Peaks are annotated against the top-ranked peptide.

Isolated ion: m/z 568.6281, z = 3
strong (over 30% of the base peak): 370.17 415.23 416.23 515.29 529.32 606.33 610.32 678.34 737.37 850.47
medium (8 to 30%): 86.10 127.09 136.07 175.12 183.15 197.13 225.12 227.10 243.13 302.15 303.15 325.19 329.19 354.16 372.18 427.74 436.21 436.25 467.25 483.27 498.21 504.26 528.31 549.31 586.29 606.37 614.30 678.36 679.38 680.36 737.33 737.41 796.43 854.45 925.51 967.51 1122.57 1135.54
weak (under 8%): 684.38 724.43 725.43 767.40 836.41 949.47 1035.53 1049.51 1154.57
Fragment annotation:
| m/z | ion |
|---|---|
| 86.10 | imm L/I |
| 175.12 | y1 |
| 243.13 | b2 |
| 354.16 | b3-H2O |
| 372.18 | b3 |
| 415.23 | LMGL internal |
| 467.25 | b4-H2O |
| 549.31 | y4 |
| 606.33 | y5 |
| 610.32 | y11++ |
| 737.37 | y6 |
| 836.41 | b8-H2O |
| 850.47 | y7 |
| 967.51 | b9 |
| 1035.53 | y9 |
| 1122.57 | y10 |
Match: EIELPSGQLMGLFNR
Estimated confidence: 99%
Could also be: none
Theoretical neutral mass: 1702.8712 Da
Explained intensity: 38%
Backbone bonds with an ion: 10 of 14
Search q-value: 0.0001
Taxon: Homo sapiens
Observed mass: 1702.862 Da

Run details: The sample analysed here came from Homo sapiens. The protease used was trypsin. Spectra from TripleTOF 5600.